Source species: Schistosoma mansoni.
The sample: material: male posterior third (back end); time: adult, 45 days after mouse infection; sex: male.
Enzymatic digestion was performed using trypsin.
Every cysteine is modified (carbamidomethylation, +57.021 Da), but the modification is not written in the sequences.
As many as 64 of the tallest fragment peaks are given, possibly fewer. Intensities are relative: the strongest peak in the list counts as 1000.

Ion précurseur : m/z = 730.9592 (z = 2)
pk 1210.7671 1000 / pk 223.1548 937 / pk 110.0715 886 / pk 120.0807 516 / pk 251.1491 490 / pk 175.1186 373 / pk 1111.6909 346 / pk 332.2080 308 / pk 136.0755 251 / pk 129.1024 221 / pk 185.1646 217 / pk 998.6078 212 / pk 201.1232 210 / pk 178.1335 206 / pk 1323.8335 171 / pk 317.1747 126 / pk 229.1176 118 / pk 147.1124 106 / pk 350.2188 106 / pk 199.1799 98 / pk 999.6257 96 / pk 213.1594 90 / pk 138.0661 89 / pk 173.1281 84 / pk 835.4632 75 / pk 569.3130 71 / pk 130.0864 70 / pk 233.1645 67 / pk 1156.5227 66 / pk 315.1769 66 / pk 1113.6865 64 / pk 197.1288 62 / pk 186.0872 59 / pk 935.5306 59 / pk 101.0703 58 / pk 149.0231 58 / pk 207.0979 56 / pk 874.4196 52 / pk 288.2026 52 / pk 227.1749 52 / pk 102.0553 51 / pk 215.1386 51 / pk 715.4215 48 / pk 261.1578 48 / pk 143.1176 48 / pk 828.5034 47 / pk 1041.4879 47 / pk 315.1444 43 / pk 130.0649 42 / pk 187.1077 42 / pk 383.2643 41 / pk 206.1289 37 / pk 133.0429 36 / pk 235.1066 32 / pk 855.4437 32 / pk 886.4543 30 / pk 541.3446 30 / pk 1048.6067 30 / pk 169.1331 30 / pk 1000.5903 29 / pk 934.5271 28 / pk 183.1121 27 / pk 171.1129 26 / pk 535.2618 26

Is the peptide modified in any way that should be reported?
The answer is no.

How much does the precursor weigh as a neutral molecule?
1459.904 Da, which is the difference m/z − 1.00728 multiplied by 2.

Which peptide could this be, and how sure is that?
HIVLGLIWQLIR
Posterior probability: 0.99
Alternative assignments: -

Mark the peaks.
175.1186 y1 +R | 288.2026 y2 +I | 715.4215 y5 +WQL | 828.5034 y6 +I | 998.6078 y8 +GL | 1111.6909 y9 +L | 1210.7671 y10 +V | 1323.8335 y11 +I | 251.1491 b2 +HI | 350.2188 b3 +V | 332.2080 b3-H2O | 223.1548 a2 | 143.1176 internal LG-CO | 171.1129 internal LG | 185.1646 internal IV-CO | 199.1799 internal LI-CO | 213.1594 internal IV | 227.1749 internal LI | 315.1444 internal WQ | 383.2643 internal IVLG | 101.0703 imm(Q) | 110.0715 imm(H)